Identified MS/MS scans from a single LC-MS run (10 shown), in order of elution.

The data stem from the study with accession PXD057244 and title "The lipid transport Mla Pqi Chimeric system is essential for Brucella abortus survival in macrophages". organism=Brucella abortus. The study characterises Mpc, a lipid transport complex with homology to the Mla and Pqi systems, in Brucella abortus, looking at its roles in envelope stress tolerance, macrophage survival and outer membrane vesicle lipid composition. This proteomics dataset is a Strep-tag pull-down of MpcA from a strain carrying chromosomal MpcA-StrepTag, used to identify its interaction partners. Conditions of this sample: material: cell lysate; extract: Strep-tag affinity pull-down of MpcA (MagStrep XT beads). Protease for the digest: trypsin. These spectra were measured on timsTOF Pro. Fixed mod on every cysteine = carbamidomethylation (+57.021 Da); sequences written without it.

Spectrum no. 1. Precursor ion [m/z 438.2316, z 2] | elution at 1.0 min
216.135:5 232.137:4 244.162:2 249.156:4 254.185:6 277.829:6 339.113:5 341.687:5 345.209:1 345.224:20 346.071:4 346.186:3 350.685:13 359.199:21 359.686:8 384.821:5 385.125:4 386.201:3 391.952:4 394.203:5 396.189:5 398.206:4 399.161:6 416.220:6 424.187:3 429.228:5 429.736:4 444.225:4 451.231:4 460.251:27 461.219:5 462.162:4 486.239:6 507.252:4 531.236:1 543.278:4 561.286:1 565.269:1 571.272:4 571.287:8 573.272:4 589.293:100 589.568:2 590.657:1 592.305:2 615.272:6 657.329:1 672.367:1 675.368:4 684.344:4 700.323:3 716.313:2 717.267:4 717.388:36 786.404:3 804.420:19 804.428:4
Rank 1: ASKEDLGR
Estimated confidence: 0.99
Peaks accounted for: 216.14 [internal-SK], 232.14 [y2+], 345.22 [y3+], 350.69 [y6-NH3++], 359.20 [y6++], 394.20 [y7-NH3++], 398.21 [b4-H2O+], 429.23 [precursor-H2O++], 460.25 [y4+], 531.24 [b5+], 571.29 [y5-H2O+], 589.29 [y5+], 717.39 [y6+], 786.40 [y7-H2O+], 804.42 [y7+]

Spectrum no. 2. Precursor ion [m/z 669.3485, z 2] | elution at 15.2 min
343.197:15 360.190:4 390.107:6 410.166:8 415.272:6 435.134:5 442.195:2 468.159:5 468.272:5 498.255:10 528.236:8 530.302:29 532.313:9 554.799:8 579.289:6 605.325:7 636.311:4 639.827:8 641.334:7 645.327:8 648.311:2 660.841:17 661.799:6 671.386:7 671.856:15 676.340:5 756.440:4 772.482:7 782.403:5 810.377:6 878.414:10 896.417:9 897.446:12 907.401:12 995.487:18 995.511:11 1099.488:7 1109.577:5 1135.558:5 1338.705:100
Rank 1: GATIVNHDGIGQR
Estimated confidence: 0.99
Peaks accounted for: 343.20 [b4+], 498.26 [y9++], 530.30 [y5+], 554.80 [y10++], 605.33 [y11++], 645.33 [y6+], 660.84 [precursor-NH3++], 676.34 [b7-NH3+], 782.40 [y7+], 878.41 [y8-H2O+], 896.42 [y8+], 995.51 [y9+]

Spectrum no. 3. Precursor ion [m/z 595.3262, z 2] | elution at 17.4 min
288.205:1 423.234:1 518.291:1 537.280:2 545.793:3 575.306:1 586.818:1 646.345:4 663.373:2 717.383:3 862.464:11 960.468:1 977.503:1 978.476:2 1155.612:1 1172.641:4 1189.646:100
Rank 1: VLDQAAGFRGR
Estimated confidence: 0.90
Peaks accounted for: 518.29 [y4-NH3+], 537.28 [y10-NH3++], 545.79 [y10++], 575.31 [y5-NH3+], 586.82 [precursor-NH3++], 646.35 [y6-NH3+], 663.37 [y6+], 717.38 [y7-NH3+], 862.46 [y8+], 960.47 [y9-NH3+], 977.50 [y9+], 1189.65 [precursor+]

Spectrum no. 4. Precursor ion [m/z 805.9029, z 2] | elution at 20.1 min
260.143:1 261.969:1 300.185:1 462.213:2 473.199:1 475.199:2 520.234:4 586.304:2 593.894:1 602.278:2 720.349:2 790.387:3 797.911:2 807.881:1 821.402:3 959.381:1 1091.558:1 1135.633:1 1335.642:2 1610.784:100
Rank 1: KMGCTVITTVGSNDK
Estimated confidence: 0.90
Peaks accounted for: 260.14 [b2+], 520.23 [y5+], 602.28 [y6-NH3+], 720.35 [y7+], 790.39 [b7+], 821.40 [y8+], 1091.56 [b10+], 1610.78 [precursor+]

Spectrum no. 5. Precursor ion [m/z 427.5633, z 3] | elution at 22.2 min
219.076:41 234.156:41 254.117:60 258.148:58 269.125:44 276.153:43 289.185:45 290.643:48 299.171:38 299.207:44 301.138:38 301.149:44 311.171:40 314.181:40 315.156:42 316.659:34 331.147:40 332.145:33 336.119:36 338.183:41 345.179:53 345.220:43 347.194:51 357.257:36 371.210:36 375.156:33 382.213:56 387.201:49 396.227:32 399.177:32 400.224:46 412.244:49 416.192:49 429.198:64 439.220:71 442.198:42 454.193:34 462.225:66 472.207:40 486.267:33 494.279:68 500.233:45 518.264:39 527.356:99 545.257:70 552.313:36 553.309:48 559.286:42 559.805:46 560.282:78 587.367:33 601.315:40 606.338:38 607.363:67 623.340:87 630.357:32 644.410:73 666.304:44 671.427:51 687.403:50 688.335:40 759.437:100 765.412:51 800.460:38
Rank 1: TKDEALALYEK
Estimated confidence: 0.90
Peaks accounted for: 258.15 [y2-H2O+], 276.15 [y2+], 345.18 [b3+], 439.22 [y3+], 545.26 [b5+], 552.31 [y4+], 623.34 [y5+]

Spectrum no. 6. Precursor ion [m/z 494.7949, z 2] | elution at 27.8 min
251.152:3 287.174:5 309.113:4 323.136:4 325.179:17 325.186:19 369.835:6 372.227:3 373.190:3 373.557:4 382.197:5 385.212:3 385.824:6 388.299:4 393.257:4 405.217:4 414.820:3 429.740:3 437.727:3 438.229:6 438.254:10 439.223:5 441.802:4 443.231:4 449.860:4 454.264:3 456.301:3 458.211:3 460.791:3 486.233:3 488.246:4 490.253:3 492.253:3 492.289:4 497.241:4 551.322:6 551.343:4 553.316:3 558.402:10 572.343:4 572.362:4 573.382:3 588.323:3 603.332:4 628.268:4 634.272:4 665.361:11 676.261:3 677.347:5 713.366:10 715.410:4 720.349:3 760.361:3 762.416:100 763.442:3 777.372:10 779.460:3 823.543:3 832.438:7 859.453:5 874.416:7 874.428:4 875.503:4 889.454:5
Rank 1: ILPNIYQK
Estimated confidence: 0.98
Peaks accounted for: 325.19 [internal-LPN], 405.22 [internal-IYQ], 429.74 [y7-NH3++], 438.23 [y3+], 438.25 [y7++], 551.32 [y4+], 665.36 [y5+], 762.42 [y6+], 875.50 [y7+]

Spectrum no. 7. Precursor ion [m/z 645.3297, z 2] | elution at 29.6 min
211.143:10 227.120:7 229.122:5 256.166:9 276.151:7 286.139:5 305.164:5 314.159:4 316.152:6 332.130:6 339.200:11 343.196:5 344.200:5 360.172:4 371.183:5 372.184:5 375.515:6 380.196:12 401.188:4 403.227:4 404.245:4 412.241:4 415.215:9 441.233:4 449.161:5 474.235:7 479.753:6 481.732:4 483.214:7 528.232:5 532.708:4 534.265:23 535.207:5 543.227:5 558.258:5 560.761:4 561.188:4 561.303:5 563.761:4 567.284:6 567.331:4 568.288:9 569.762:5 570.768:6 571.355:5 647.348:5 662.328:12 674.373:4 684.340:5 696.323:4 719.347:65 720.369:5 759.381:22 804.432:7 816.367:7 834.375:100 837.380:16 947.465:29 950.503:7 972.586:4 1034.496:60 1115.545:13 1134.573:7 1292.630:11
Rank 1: GVVSLDGQMVER
Estimated confidence: 0.99
Peaks accounted for: 256.17 [b3+], 286.14 [internal-LDG], 316.15 [internal-SLD], 343.20 [b4+], 360.17 [y6++], 403.23 [y3+], 415.22 [internal-VSLD], 474.24 [y8++], 534.27 [y4+], 567.28 [y10++], 662.33 [y5+], 719.35 [y6+], 816.37 [y7-H2O+], 834.38 [y7+], 947.47 [y8+], 1034.50 [y9+], 1115.55 [b11+]

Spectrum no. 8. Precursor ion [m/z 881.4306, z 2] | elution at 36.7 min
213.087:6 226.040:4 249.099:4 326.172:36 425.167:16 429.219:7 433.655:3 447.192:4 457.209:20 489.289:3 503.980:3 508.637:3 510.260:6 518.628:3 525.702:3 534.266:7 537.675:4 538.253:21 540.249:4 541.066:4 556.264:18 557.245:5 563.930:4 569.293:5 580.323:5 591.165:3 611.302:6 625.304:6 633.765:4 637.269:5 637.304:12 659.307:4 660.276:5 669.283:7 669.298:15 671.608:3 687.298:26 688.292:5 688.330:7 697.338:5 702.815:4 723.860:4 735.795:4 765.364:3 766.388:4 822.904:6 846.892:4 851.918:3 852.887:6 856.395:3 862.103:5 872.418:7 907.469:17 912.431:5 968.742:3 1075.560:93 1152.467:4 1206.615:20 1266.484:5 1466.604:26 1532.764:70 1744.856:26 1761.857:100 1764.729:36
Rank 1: ETPDLMPAPIYYSHK
Estimated confidence: 0.90
Peaks accounted for: 213.09 [b2-H2O+], 326.17 [internal-PDL], 425.17 [b4-H2O+], 534.27 [y4+], 538.25 [b5-H2O+], 556.26 [b5+], 625.30 [internal-PDLMPA], 659.31 [a6+], 669.30 [b6-H2O+], 687.30 [b6+], 697.34 [y5+], 766.39 [y13++], 872.42 [precursor-H2O++], 907.47 [y7+], 1075.56 [y9+], 1206.62 [y10+], 1761.86 [precursor+]

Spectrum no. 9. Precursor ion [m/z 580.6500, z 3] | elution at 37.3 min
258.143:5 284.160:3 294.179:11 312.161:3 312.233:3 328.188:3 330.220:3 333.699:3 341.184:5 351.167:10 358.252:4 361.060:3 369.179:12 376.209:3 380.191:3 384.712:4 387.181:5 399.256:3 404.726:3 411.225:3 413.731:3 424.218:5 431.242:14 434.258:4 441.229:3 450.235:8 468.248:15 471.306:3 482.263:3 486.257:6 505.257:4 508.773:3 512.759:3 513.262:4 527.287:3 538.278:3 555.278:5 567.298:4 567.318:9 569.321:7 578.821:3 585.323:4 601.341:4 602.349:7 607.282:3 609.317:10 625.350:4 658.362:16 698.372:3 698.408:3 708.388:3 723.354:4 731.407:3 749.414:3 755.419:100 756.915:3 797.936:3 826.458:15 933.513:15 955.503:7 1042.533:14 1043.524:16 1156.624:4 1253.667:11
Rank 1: EVGTVVISEAPGGLHFK
Estimated confidence: 0.99
Peaks accounted for: 258.14 [a3+], 294.18 [y2+], 369.18 [b4-H2O+], 387.18 [b4+], 413.73 [y8++], 431.24 [y3+], 468.25 [b5-H2O+], 486.26 [b5+], 512.76 [y10-H2O++], 513.26 [y10-NH3++], 567.32 [b6-H2O+], 585.32 [b6+], 601.34 [y5+], 609.32 [internal-PGGLHF], 658.36 [y6+], 698.41 [b7+], 755.42 [y7+], 826.46 [y8+], 955.50 [y9+], 1042.53 [y10+]

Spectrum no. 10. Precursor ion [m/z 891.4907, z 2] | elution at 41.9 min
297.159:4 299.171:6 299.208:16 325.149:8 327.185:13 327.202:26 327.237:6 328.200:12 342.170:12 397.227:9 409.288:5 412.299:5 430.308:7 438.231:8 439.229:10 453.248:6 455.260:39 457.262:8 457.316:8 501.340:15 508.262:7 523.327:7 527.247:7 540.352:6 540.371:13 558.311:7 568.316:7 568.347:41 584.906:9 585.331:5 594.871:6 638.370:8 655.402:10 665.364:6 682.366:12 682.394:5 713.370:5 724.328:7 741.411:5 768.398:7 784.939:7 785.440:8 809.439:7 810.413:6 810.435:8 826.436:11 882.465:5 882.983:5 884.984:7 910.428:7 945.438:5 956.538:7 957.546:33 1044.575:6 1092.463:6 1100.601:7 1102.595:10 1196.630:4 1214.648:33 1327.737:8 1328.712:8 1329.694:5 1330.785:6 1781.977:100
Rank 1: GGVLQINGSPTDAAAGLIK
Estimated confidence: 0.90
Peaks accounted for: 299.21 [a4+], 327.20 [b4+], 430.31 [y4+], 438.23 [b5-NH3+], 455.26 [b5+], 501.34 [y5+], 527.25 [internal-PTDAAA], 540.35 [a6+], 568.35 [b6+], 665.36 [b7-NH3+], 682.39 [b7+], 741.41 [y8-NH3+], 784.94 [y16++], 785.44 [y16++ isotope], 826.44 [b9+], 882.98 [precursor-NH3++], 956.54 [y10+], 1100.60 [y12+], 1196.63 [y13-H2O+], 1214.65 [y13+], 1327.74 [y14+], 1781.98 [precursor+]